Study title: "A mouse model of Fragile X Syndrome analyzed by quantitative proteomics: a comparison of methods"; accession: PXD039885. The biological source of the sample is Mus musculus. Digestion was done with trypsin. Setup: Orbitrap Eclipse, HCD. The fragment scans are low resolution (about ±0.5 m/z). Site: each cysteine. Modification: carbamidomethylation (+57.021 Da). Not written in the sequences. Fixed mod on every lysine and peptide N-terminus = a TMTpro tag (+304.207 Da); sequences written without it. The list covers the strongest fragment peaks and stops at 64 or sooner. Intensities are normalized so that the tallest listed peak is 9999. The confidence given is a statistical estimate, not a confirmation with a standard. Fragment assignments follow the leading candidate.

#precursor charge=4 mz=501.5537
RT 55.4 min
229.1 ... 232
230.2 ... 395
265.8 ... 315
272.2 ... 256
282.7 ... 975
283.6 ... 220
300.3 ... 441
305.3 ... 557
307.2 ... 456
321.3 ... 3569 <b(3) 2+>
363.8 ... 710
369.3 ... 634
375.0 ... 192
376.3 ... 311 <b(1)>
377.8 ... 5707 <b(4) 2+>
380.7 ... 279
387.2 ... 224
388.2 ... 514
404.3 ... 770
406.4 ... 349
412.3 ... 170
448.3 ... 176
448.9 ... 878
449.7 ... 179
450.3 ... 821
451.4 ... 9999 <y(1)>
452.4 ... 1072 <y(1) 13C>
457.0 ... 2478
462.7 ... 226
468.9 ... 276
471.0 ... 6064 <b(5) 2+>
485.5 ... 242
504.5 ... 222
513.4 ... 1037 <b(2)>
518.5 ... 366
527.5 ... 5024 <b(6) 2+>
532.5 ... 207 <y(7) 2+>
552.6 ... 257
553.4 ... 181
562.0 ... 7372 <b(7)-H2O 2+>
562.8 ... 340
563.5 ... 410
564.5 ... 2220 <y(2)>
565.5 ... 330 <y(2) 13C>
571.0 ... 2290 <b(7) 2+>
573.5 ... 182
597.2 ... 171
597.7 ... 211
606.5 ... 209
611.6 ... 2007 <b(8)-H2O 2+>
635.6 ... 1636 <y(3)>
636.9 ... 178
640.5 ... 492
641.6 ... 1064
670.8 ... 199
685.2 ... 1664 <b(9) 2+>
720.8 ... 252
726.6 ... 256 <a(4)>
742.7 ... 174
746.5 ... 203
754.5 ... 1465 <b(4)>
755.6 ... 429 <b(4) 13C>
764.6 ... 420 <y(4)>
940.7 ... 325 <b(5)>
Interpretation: AHQLWLSVEALK (near certain, 99%)
Modified residues: only the fixed ones
Chemical formula: C81[13C]14H153N19[15N]4O23
Precursor error: -0.2 ppm
Intensity explained: 75%
Backbone bonds with an ion: 11 of 11
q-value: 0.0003
Source protein: MICOS complex subunit Mic60 (Immt, Q8CAQ8)
Species: Mus musculus
Neutral mass: 2002.186 Da
Order not shown by the fragments: none